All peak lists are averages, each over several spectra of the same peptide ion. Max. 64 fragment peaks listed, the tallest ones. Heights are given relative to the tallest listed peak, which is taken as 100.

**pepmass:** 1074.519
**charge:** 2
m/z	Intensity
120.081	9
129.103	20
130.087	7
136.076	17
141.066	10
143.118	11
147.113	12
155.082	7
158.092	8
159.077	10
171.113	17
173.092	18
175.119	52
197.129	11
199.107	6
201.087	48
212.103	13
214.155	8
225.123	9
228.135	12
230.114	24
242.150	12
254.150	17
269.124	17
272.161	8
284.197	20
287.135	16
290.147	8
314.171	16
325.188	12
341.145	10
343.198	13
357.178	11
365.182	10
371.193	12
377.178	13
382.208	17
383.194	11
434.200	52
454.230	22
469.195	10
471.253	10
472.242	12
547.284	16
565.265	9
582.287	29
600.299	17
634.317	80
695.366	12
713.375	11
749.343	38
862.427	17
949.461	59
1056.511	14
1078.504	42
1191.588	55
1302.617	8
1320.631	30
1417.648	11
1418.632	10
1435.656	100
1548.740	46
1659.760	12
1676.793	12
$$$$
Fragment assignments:
* 175.119 = y1 +R
* 290.147 = y2 +D
* 377.178 = y3 +S
* 434.200 = y4 +G
* 547.284 = y5 +L
* 634.317 = y6 +S
* 749.343 = y7 +D
* 862.427 = y8 +L
* 949.461 = y9 +S
* 1078.504 = y10 +E
* 1191.588 = y11 +L
* 1320.631 = y12 +E
* 1435.656 = y13 +N(+0.98)
* 1548.740 = y14 +L
* 1676.793 = y15 +Q
* 201.087 = b2 +AE
* 314.171 = b3 +L
* 371.193 = b4 +G
* 472.242 = b5 +T
* 600.299 = b6 +Q
* 158.092 = y1-17
* 1302.617 = y12-18
* 1417.648 = y13-18
* 1418.632 = y13-17
* 1659.760 = y15-17
* 454.230 = b5-18
* 582.287 = b6-18
* 173.092 = a2
* 343.198 = a4
* 141.066 = int. GT-18
* 143.118 = int. LG-28
* 159.077 = int. GT
* 171.113 = int. LG
* 212.103 = int. TQ-18
* 214.155 = int. QL-28
* 230.114 = int. TQ
* 242.150 = int. QL
* 254.150 = int. LGT-18
* 269.124 = int. GTQ-18
* 272.161 = int. LGT
* 287.135 = int. GTQ
* 357.178 = int. QLN(+0.98)
* 471.253 = int. LN(+0.98)EL
ID: AELGTQLN(+0.98)ELESLDSLGSDR [near certain]
Formula: C88H146N24O38 | Bonds covered: 18 of 19 | Protein match: Flagellar hook-associated protein 3 (flgL, P29744) | Position in protein: 248-267 | Residues the ladder does not order: A1-E2

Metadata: Species of origin: Escherichia coli. Tandem mass spectra were obtained by HCD.